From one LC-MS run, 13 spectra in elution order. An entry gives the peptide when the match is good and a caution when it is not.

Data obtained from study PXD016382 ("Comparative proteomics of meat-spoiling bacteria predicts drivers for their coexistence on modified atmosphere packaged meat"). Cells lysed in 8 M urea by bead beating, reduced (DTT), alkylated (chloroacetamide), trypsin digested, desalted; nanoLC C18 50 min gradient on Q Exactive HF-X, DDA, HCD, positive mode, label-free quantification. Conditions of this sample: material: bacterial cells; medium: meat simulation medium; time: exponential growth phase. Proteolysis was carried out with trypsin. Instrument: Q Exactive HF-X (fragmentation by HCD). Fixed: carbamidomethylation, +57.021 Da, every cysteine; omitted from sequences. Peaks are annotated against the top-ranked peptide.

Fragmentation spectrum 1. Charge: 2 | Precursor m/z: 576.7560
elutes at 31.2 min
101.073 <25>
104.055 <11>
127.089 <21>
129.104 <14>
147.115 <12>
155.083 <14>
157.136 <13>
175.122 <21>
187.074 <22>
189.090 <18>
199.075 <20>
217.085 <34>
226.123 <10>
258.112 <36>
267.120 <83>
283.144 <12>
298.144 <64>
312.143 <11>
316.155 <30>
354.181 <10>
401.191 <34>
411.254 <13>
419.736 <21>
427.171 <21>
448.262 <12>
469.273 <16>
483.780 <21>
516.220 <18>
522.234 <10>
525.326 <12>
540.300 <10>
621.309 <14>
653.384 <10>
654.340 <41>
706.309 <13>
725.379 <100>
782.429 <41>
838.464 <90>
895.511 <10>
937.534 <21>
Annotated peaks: 175.12 y1 +R | 706.31 y6 | 401.19 y7-H2O^2+ | 104.06 imm. M
Top candidate: MSDIDEATDR
Confidence in the match: 35%
Measured neutral mass: 1151.497 Da

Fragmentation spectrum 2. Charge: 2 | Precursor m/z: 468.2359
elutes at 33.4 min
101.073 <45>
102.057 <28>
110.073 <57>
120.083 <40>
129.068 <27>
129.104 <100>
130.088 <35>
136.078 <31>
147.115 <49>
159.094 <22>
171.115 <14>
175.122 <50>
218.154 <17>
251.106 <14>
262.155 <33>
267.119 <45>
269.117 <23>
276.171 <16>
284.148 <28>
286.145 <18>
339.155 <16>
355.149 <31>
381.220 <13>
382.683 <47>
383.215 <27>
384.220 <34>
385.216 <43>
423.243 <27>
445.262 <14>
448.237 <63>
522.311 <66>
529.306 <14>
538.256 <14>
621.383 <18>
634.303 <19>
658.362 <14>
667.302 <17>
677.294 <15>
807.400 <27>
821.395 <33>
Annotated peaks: 147.12 y1 +K | 218.15 y2 +A | 381.22 y3 +Y | 807.40 y7 | 129.07 b2 +GA | 129.10 y1-H2O | 130.09 y1-NH3 | 101.07 a2 | 102.06 imm. E | 136.08 imm. Y
Top candidate: GAELSD(-18.01)YAK
Confidence in the match: 40%
Close rivals: GAELS(-18.01)DYAK (confidence 30%); GAE(-18.01)LSDYAK (confidence 20%)
Measured neutral mass: 934.457 Da

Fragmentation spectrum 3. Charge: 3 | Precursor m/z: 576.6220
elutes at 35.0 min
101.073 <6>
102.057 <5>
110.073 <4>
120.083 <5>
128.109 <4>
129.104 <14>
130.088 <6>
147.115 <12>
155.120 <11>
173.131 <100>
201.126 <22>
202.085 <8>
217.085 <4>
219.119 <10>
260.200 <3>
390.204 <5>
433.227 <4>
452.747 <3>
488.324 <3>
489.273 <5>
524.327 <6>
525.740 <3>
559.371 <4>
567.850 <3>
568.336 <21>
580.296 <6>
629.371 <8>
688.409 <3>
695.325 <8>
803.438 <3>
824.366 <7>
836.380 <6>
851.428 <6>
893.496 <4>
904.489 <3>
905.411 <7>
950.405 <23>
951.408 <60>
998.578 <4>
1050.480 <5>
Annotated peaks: 147.12 y1 +K | 488.32 y4 +VNK | 688.41 y6 +EA | 803.44 y7 +D | 904.49 y8 +T | 452.75 y8^2+ | 433.23 b3 +REF | 580.30 b4 +F | 695.33 b5 +N(+0.98) | 824.37 b6 +E | 129.10 y1-H2O | 130.09 y1-NH3 | 102.06 imm. E | 120.08 imm. F
Top candidate: REFFN(+0.98)ETDEAVNKK
Confidence in the match: 99%
Cleavages seen: 8 of 13 | Measured neutral mass: 1726.844 Da | Order not fixed by the main ion series: R1-F3, E9-A10, V11-K13

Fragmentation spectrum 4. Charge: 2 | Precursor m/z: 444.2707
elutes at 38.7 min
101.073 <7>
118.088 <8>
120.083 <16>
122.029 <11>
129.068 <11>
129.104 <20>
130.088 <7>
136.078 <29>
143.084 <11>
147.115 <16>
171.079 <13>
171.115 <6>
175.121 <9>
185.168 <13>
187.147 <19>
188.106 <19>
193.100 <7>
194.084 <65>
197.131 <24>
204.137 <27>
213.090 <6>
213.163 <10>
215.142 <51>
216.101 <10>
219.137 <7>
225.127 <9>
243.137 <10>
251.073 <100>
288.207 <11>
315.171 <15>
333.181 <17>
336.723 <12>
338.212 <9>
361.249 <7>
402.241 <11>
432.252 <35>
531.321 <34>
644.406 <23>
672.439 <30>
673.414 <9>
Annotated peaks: 147.12 y1 +K | 204.14 y2 +G | 333.18 y3 +E | 432.25 y4 +V | 531.32 y5 +V | 644.41 y6 +I | 243.14 b2 +EI | 129.10 y1-H2O | 130.09 y1-NH3 | 315.17 y3-H2O | 225.13 b2-H2O | 338.21 b3-H2O | 215.14 a2
Top candidate: EIIVVEGK selected as M+1
Confidence in the match: 90%
Cleavages seen: 6 of 7 | Measured neutral mass: 886.527 Da (M+1 peak) | Order not fixed by the main ion series: E1-I2

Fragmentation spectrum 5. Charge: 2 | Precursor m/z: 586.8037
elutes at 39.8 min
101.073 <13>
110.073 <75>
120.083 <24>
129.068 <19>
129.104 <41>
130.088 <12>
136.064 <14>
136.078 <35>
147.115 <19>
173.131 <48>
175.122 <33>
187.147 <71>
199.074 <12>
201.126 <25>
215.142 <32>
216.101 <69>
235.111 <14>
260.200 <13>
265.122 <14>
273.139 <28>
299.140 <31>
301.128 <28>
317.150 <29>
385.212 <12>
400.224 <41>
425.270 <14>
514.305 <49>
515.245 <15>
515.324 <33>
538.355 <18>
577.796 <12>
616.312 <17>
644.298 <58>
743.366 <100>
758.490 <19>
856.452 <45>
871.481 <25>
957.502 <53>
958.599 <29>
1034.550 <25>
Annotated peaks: 147.12 y1 +K | 400.22 y4 +VN(-17.03)G | 644.30 y6 +ED | 743.37 y7 +V | 856.45 y8 +L | 957.50 y9 +T | 216.10 b2 +TN | 317.15 b3 +T | 129.10 y1-H2O | 130.09 y1-NH3 | 199.07 b2-NH3 | 299.14 b3-H2O | 577.80 parent-H2O^2+
Top candidate: TNTLVEDVN(-17.03)GK
Confidence in the match: 70%
Measured neutral mass: 1171.593 Da

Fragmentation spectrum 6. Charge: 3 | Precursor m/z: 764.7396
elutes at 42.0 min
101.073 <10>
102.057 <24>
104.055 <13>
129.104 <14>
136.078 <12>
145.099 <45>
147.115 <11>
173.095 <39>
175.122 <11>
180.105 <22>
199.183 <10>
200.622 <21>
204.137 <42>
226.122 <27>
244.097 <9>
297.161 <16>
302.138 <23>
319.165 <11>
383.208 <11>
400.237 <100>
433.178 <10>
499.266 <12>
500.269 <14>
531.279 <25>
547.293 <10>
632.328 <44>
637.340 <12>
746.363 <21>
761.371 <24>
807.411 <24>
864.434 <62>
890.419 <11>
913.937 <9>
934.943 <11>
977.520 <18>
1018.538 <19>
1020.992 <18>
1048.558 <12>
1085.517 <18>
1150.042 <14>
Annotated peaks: 147.12 y1 +K | 547.29 y5 | 807.41 y7 +PY | 864.43 y8 +G | 977.52 y9 +I | 1048.56 y10 +A | 637.34 y12^2+ +PQ | 1018.54 b9 | 129.10 y1-H2O | 297.16 int APQ | 101.07 imm. Q | 104.06 imm. M | 136.08 imm. Y
Top candidate: M(+15.99)KTIQTLDAPQAIGPYSQGQK selected as M+1
Confidence in the match: 90%
Cleavages seen: 7 of 20 | Measured neutral mass: 2291.197 Da (M+1 peak) | Order not fixed by the main ion series: M1-A9, P10-Q11, P15-Y16, S17-Q20

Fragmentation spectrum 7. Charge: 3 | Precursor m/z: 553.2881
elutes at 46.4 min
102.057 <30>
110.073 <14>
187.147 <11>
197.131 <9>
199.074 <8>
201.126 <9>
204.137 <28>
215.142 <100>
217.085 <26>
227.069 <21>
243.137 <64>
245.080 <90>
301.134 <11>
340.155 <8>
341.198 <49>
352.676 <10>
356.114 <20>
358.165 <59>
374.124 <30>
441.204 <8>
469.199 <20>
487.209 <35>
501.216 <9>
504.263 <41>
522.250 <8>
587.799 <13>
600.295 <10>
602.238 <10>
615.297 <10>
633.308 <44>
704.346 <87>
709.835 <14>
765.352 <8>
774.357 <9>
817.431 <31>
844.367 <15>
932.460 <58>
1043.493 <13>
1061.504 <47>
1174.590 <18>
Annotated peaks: none
Top candidate: unassigned
Measured neutral mass: 1656.842 Da

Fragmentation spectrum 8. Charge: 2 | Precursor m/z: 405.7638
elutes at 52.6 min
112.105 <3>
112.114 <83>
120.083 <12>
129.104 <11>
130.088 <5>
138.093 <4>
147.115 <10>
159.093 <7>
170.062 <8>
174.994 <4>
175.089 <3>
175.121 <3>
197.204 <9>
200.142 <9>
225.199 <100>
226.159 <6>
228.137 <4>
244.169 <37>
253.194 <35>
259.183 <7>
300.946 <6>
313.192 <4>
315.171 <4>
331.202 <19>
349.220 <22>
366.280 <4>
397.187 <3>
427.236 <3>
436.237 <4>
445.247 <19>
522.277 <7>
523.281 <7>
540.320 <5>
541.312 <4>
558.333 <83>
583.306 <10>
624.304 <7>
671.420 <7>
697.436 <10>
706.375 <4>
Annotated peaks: 147.12 y1 +K | 244.17 y2 +P | 331.20 y3 +S | 445.25 y4 +N | 558.33 y5 +I | 671.42 y6 +L | 253.19 b2 +(+26.02)-IL | 366.28 b3 +I | 129.10 y1-H2O | 130.09 y1-NH3 | 226.16 y2-H2O | 313.19 y3-H2O | 427.24 y4-H2O | 540.32 y5-H2O | 112.11 a1 | 225.20 a2 | 200.14 int IN-CO | 228.14 int IN | 315.17 int INS
Top candidate: (+26.02)-ILINSPK
Confidence in the match: 75%
Measured neutral mass: 809.513 Da

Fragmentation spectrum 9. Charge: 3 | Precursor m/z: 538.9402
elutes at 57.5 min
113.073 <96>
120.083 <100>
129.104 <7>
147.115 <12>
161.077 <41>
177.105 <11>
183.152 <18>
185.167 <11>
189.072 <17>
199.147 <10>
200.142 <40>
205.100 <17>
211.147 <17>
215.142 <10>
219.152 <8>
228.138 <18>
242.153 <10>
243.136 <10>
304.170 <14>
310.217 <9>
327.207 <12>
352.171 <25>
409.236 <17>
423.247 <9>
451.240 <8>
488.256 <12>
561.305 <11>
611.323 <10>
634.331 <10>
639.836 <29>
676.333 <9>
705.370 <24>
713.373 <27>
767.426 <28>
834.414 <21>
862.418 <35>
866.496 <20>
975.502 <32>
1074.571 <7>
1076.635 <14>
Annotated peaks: 147.12 y1 +K | 561.31 y4 +REE | 676.33 y5 +D | 862.42 y6 +W | 975.50 y7 +I | 488.26 y7^2+ | 1074.57 y8 +V | 611.32 y9^2+ +F | 639.84 y10^2+ +G | 713.37 y11^2+ +F | 189.07 b2 +GM | 129.10 y1-H2O | 161.08 a2 | 177.11 int FG-CO | 205.10 int FG | 304.17 int GFV | 352.17 int FGF | 451.24 int FGFV | 120.08 imm. F
Top candidate: GMFGFVIWDREEK selected as M+1
Confidence in the match: 99%
Cleavages seen: 9 of 12 | Measured neutral mass: 1613.799 Da (M+1 peak) | Order not fixed by the main ion series: G1-M2, R10-E12

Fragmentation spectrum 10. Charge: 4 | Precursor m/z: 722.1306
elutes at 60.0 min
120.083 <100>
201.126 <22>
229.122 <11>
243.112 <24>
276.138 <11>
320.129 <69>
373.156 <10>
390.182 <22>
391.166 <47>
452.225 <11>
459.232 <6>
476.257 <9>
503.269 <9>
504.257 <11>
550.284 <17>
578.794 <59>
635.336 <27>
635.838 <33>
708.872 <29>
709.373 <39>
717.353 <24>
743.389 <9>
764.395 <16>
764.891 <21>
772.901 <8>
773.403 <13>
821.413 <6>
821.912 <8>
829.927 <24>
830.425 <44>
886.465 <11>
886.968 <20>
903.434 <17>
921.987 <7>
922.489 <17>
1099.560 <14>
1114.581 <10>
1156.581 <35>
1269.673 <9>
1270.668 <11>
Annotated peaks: none
Top candidate: unidentified
Measured neutral mass: 2884.493 Da

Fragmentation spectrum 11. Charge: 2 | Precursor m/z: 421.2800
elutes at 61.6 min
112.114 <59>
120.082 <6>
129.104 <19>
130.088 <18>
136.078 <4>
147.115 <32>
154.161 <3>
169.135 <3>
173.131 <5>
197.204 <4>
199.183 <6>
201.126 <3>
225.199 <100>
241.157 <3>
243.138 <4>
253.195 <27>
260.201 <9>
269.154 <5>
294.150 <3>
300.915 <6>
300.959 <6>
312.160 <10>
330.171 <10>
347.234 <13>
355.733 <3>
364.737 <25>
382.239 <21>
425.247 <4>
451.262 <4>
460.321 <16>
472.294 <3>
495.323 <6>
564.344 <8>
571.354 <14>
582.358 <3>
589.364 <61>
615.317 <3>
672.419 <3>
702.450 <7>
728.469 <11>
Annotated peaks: 147.12 y1 +K | 260.20 y2 +I | 347.23 y3 +S | 460.32 y4 +L | 589.36 y5 +E | 702.45 y6 +L | 253.20 b2 +(+26.02)-LL | 382.24 b3 +E | 495.32 b4 +L | 582.36 b5 +S | 129.10 y1-H2O | 130.09 y1-NH3 | 571.35 y5-H2O | 564.34 b5-H2O | 112.11 a1 | 225.20 a2 | 173.13 int LS-CO | 201.13 int LS | 243.14 int LE | 312.16 int ELS-H2O | 330.17 int ELS
Top candidate: (+26.02)-LLELSIK
Confidence in the match: 80%
Measured neutral mass: 840.545 Da

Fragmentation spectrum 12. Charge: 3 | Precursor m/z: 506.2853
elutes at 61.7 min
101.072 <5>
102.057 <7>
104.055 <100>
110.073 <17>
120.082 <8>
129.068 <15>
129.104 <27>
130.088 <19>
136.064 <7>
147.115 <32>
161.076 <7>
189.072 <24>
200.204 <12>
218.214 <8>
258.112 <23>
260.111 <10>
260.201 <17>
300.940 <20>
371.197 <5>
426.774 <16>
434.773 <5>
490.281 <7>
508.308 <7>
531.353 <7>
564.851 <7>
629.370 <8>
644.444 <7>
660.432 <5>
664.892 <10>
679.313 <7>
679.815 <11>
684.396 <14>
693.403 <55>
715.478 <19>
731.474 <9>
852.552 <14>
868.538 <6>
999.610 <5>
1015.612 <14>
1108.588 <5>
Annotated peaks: 147.12 y1 +K | 260.20 y2 +L | 531.35 y5 +ASI | 644.44 y6 +L | 715.48 y7 +A | 868.54 y8 +H(+15.99) | 434.77 y8^2+ | 1015.61 y9 +F | 508.31 y9^2+ | 564.85 y10^2+ +I | 629.37 y11^2+ +E | 664.89 y12^2+ +A | 693.40 y13^2+ +G | 189.07 b2 +MG | 260.11 b3 +A | 129.10 y1-H2O | 130.09 y1-NH3 | 684.40 y13-H2O^2+ | 161.08 a2 | 101.07 int GA-CO | 129.07 int GA | 258.11 int GAE | 371.20 int GAEI | 102.06 imm. E | 104.06 imm. M | 110.07 imm. H | 120.08 imm. F
Top candidate: MGAEIFH(+15.99)ALASILK
Confidence in the match: 70%
Measured neutral mass: 1515.834 Da

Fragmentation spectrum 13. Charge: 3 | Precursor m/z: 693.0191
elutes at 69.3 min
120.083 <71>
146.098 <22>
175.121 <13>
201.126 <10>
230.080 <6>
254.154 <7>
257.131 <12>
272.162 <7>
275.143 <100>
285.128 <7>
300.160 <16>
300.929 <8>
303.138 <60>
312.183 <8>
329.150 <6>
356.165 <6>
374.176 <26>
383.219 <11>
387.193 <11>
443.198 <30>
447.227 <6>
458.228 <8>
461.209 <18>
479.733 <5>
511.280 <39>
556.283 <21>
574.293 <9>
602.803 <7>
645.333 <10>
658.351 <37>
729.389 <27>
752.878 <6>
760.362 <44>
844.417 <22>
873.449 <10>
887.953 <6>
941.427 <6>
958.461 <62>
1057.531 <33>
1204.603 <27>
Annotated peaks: 175.12 y1 +R | 312.18 y2 +H | 383.22 y3 +A | 511.28 y5 +GA | 658.35 y6 +F | 729.39 y7 +A | 844.42 y8 +D | 958.46 y9 +N | 479.73 y9^2+ | 1057.53 y10 +V | 1204.60 y11 +F | 602.80 y11^2+ | 887.95 y17^2+ | 303.14 b2 +(+26.02)-EF | 374.18 b3 +A | 461.21 b4 +S | 574.29 b5 +L | 645.33 b6 +A | 760.36 b7 +D | 873.45 b8 +I | 941.43 y9-NH3 | 285.13 b2-H2O | 356.17 b3-H2O | 443.20 b4-H2O | 556.28 b5-H2O | 275.14 a2 | 201.13 int SL | 230.08 int ND | 254.15 int ASL-H2O | 272.16 int ASL | 300.16 int LAD | 329.15 int VND | 387.19 int SLAD | 447.23 int ADIF | 120.08 imm. F
Top candidate: (+26.02)-EFASLADIFVNDAFGAAHR
Confidence in the match: 90%
Cleavages seen: 16 of 18 | Measured neutral mass: 2076.035 Da | Order not fixed by the main ion series: E1-F2, G15-A16